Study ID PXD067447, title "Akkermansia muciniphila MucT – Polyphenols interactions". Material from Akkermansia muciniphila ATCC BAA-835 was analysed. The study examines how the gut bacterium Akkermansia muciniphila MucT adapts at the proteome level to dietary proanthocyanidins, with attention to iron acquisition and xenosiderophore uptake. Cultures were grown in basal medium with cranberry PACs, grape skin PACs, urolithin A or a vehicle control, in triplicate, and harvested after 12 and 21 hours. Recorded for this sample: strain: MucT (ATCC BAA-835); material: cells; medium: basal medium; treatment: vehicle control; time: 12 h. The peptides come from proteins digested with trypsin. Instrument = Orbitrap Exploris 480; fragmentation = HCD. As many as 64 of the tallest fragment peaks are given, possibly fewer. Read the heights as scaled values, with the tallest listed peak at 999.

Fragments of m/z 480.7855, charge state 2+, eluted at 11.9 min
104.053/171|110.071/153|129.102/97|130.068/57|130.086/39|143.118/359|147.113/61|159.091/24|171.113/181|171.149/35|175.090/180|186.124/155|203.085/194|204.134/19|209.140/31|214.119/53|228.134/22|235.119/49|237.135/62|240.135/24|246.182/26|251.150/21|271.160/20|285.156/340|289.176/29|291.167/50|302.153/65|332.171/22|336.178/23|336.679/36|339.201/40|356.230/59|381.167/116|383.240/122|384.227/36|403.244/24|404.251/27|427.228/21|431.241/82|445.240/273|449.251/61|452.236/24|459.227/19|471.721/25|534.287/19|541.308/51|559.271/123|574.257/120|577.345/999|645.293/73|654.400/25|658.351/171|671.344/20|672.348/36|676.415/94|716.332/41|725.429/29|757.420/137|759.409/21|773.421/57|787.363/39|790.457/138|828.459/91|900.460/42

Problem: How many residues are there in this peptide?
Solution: 9 residues in total.

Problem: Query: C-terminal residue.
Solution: Lysine (K).

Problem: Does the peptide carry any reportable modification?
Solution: No, none.

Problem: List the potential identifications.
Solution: GLNVPPHVK
Assignment confidence: 0.99

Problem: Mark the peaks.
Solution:
ion	m/z
H immonium	110.07
y1-H2O	129.10
y1-NH3	130.09
a2	143.12
y1	147.11
b2	171.11
NV-CO internal	186.12
HV-CO internal	209.14
NV internal	214.12
LN internal	228.13
PH internal	235.12
HV internal	237.14
y2	246.18
b3	285.16
y5 2+	289.18
PPH internal	332.17
a4	356.23
y3	383.24
b4	384.23
VPPH internal	431.24
y5	577.35
y6	676.42
y7	790.46

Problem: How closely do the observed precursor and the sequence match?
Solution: Calculated m/z 480.7849 implies an error of +1.2 ppm.